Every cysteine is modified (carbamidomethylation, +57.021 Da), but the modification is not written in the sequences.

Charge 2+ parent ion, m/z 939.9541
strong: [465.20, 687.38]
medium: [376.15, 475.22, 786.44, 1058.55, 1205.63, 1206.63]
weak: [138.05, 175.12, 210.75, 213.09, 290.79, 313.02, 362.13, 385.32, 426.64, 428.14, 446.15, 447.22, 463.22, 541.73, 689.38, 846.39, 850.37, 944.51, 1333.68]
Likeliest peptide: DNSEVQFNSAVPTNLSR at M+1
Certainty: strong, 90%
PTMs: none
Molecular formula: C78H124N24O30
Calculated monoisotopic mass: 1876.8915 Da
Cleavages seen: 8 of 16
Precursor neutral mass: 1877.894 Da (M+1 peak)
Ions assigned: y1 at 175.12; y6 at 687.38; y7 at 786.44; y9 at 944.51; y10 at 1058.55; y11 at 1205.63; y12 at 1333.68; b4 at 446.15; b4-18 at 428.14; y11 13C at 1206.63

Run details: Species: Homo sapiens. Protein cleavage by trypsin. For these spectra the fragmentation method was HCD.